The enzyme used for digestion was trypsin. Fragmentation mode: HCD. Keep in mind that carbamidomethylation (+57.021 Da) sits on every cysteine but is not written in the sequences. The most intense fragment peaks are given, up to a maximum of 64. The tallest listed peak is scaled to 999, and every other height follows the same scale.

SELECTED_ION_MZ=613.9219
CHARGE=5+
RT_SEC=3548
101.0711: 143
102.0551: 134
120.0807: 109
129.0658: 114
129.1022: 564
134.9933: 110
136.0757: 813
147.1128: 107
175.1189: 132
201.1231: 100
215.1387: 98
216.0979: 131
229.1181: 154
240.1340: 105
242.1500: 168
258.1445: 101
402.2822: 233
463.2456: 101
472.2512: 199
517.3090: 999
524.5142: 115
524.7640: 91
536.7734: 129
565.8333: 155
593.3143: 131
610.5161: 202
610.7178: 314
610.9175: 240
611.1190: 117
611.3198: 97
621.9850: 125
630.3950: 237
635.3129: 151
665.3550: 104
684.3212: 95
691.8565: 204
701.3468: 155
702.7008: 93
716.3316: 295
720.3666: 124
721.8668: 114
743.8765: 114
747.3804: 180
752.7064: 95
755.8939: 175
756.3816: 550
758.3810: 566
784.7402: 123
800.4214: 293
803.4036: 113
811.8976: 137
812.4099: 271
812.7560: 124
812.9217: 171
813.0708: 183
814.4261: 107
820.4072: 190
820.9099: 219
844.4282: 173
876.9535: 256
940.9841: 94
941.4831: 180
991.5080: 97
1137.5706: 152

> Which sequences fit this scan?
{"NTRTNEKVELQELNDRFANYIDKVR": "secure, 99%"}

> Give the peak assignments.
101.0711 is immonium Q; 102.0551 is immonium E; 120.0807 is immonium F; 136.0757 is immonium Y; 175.1189 is y1; 201.1231 is VE-CO internal; 216.0979 is b2; 229.1181 is VE internal; 240.1340 is EK-H2O internal; 242.1500 is LQ internal; 258.1445 is EK internal; 402.2822 is y3; 463.2456 is b8-H2O++; 472.2512 is b8++; 517.3090 is y4; 536.7734 is b9++; 593.3143 is b10++; 610.5161 is prec-NH3^5; 610.7178 is prec-NH3^5 13C; 610.9175 is prec-NH3^5 13C2; 611.1190 is prec-NH3^5 13C3; 630.3950 is y5; 665.3550 is y16+++; 716.3316 is b6; 720.3666 is b18+++; 721.8668 is b12++; 747.3804 is y12-NH3++; 755.8939 is y12++; 758.3810 is b19+++; 844.4282 is b7; 876.9535 is y14++; 940.9841 is y15++; 941.4831 is y15++ 13C

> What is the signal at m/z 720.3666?
The peak at m/z 720.3666 is the ion b18+++, which here means the first 18 residues (NTRTNEKVELQELNDRFA), charge 3+.

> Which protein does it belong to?
Vimentin (VIM, P08670), residues 98 to 122.

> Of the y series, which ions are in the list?
y1, y3, y4, y5, y12, y14, y15 and y16.

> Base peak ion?
Ion: y4. m/z: 517.3090. Corresponds to the last 4 residues (DKVR), charge 1+.